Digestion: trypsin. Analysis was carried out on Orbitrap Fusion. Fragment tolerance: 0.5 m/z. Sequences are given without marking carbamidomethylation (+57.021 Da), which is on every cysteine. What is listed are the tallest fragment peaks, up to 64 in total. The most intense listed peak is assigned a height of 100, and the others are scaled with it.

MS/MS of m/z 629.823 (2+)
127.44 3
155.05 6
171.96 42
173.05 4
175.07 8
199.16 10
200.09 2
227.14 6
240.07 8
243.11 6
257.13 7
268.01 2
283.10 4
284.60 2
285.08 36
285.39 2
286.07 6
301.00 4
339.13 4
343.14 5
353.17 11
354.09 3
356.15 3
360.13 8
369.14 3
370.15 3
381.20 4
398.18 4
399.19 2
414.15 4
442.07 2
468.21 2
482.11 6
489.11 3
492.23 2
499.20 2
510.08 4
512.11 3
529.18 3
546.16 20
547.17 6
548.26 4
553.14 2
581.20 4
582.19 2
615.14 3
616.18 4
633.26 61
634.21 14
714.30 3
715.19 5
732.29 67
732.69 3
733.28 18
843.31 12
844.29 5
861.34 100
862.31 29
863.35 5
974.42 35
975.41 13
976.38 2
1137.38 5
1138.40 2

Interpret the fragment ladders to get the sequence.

The precursor m/z of 629.823 at charge 2+ translates to a neutral mass of 1257.631 Da.

Beginning at water plus a proton (19.018), read the y ions from the C-terminus:
y1 175.07: +156.05 = R
y3 360.13: +185.06 = a gap, perhaps A + N, or G + K/Q
y4 489.11: +128.98 = E
y5 546.16: +57.05 = G
y6 633.26: +87.10 = S
y7 732.29: +99.03 = V
y8 861.34: +129.05 = E
y9 974.42: +113.08 = L/I
From the last y ion to the intact peptide (MH+): 284.22 = a gap, perhaps F + H, or H + M(+15.99), or K/Q + R

Start at 1.007 (a proton) and follow the b series from the N-terminus:
b2 171.96: +170.95 = a gap, perhaps G + N
b3 285.08: +113.12 = L/I
b4 398.18: +113.10 = L/I

Sequence with mass gaps: (170.95 Da)LLEVSGE(185.06 Da)R. Each L may be isoleucine.

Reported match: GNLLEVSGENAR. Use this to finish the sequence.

- GN: calculated 171.064, observed 170.95
- NA: calculated 185.080, observed 185.06
Peptide mass: 1257.631 Da (calculated).

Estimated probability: 99%
Assigned peaks:
  155.05 b2-NH3
  171.96 b2
  175.07 y1
  257.13 a3
  268.01 b3-NH3
  285.08 b3
  343.14 y3-NH3
  360.13 y3
  370.15 a4
  381.20 b4-NH3
  398.18 b4
  489.11 y4
  499.20 a5
  529.18 y5-NH3
  546.16 y5
  547.17 y5 M+1
  615.14 y6-H2O
  616.18 y6-NH3
  633.26 y6
  634.21 y6 M+1
  714.30 y7-H2O
  715.19 y7-NH3
  732.29 y7
  843.31 y8-H2O
  861.34 y8
  862.31 y8 M+1
  974.42 y9
  975.41 y9 M+1